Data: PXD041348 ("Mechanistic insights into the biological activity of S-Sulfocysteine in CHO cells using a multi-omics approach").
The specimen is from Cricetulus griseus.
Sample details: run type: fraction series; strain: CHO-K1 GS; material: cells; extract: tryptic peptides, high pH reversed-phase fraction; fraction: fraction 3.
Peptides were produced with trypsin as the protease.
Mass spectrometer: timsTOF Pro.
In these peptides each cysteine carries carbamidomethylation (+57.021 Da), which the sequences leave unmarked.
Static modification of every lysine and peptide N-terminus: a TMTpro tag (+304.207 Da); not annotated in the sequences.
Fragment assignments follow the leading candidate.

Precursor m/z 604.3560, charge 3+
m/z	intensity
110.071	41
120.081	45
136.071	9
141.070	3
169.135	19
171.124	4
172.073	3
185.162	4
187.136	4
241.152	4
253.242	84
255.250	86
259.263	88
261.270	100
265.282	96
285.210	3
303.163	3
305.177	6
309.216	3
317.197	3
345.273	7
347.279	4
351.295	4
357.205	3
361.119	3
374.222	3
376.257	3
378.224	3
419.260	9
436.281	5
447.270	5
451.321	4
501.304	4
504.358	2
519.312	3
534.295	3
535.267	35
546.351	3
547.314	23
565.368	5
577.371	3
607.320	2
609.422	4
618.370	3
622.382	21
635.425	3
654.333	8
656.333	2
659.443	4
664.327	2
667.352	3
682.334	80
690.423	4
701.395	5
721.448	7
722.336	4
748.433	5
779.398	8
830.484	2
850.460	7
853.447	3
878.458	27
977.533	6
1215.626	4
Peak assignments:
451.321  y1
565.368  y2
622.382  y3
721.448  y4
535.267  b2
682.334  b3
779.398  b4
878.458  b5
977.533  b6
664.327  b3-H2O
654.333  a3
850.460  a5
120.081  immonium F
Top candidate: DDFPVVLVGNK [99%]
Molecular formula: C71[13C]14H137N15[15N]4O23
Theoretical neutral mass: 1810.0486 Da
Mass error: -1.3 ppm
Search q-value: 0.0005
Species: Cricetulus griseus
Precursor neutral mass: 1810.046 Da
Order not shown by the fragments: D1-D2